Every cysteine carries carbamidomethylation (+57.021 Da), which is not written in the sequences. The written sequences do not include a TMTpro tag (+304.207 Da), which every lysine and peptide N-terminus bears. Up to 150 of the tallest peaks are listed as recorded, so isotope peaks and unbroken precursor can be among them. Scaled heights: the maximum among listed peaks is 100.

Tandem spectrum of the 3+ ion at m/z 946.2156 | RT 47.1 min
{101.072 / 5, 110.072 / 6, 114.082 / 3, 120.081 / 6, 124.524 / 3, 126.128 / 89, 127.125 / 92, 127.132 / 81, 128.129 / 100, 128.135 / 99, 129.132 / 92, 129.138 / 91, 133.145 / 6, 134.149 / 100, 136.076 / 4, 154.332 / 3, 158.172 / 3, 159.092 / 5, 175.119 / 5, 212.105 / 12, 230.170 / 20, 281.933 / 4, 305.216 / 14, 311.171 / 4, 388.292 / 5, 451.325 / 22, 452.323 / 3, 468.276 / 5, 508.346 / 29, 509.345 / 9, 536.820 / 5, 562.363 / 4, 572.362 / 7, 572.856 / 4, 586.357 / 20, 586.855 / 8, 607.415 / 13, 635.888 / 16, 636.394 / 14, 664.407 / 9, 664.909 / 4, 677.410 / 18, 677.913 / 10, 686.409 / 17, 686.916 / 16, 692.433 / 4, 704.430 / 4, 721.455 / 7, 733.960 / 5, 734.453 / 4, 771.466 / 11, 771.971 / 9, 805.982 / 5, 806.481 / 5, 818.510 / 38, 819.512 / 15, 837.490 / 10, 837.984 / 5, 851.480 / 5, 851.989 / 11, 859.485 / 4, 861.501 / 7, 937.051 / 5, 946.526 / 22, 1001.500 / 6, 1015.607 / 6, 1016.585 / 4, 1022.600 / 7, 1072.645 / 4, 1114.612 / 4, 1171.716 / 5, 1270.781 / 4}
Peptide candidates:
1. YKDGVVTIGCIGFPNVGK (prob. 99%)
Modified residues: only the fixed ones
Calculated monoisotopic mass: 2835.6139 Da
Explained intensity: 86%
Cleavages seen: 14 of 17
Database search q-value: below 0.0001
Species: Mus musculus
Order not fixed by the main ion series: K2-D3, I8-G9, G12-F13
Ions assigned:
120.081 → F immonium
126.128 → reporter ion
127.125 → reporter ion
127.132 → reporter ion
128.129 → reporter ion
128.135 → reporter ion
129.132 → reporter ion
129.138 → reporter ion
133.145 → reporter ion
134.149 → reporter ion
136.076 → Y immonium
212.105 → internal PN
305.216 → tag ion
311.171 → internal PNV
451.325 → y1
468.276 → b1
508.346 → y2
509.345 → y2 13C
536.820 → b4++
586.357 → b5++
586.855 → b5++ 13C
607.415 → y3
635.888 → b6++
636.394 → b6++ 13C
677.410 → b7-H2O++
677.913 → b7-H2O++ 13C
686.409 → b7++
686.916 → b7++ 13C
704.430 → y4-NH3
721.455 → y4
733.960 → b8-H2O++
771.466 → b9++
771.971 → b9++ 13C
818.510 → y5
819.512 → y5 13C
851.480 → b10++
1015.607 → b3
1022.600 → y7
1072.645 → b4
1171.716 → b5
1270.781 → b6

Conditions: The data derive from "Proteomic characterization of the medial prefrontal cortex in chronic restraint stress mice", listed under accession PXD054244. The analysed material came from Mus musculus. Conditions of this sample: material: medial prefrontal cortex. The digestion used trypsin. Acquisition was done on Orbitrap Fusion Lumos.